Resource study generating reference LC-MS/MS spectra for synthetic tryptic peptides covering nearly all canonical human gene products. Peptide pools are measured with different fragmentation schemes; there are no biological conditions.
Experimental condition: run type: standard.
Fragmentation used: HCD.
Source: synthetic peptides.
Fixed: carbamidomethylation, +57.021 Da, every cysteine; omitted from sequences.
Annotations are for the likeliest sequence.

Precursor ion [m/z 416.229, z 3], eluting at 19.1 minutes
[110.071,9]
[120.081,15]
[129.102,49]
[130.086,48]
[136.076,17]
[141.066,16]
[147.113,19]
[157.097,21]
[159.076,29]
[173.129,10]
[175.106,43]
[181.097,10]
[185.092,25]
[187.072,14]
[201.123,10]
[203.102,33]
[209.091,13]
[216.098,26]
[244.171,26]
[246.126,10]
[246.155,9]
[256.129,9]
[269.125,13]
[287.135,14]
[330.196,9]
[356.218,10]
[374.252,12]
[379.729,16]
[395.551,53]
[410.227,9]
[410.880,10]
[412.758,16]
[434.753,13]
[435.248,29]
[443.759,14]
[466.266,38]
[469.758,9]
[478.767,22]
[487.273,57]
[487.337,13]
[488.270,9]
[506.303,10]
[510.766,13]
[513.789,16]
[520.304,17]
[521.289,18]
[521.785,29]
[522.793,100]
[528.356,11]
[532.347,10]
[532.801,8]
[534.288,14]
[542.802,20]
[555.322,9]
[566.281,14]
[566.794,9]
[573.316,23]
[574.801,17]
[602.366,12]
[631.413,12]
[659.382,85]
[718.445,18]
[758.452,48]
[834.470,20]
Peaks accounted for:
246.16,y2 +AR
374.25,y3 +K
487.34,y4 +L
244.17,y4++
602.37,y5 +D
659.38,y6 +G
330.20,y6++
758.45,y7 +V
379.73,y7++
443.76,y8++ +Q
487.27,y9++ +S
522.79,y10++ +A
573.32,y11++ +T
203.10,b2 +TT
434.75,y8-H2O++
435.25,y8-NH3++
478.77,y9-NH3++
513.79,y10-H2O++
185.09,b2-H2O
256.13,b3-H2O
175.11,a2
410.23,precursor-H2O+++
129.10,int VG-CO
141.07,int AS-H2O
157.10,int VG
159.08,int AS
216.10,int SQ
269.13,int ASQ-H2O
287.14,int ASQ
Ranked matches:
#1 TTASQVGDLKAR 0.99
Modified residues: none
Calculated monoisotopic mass: 1245.6677 Da
Bond coverage: 10 of 11
Stretches of unproven order: A11-R12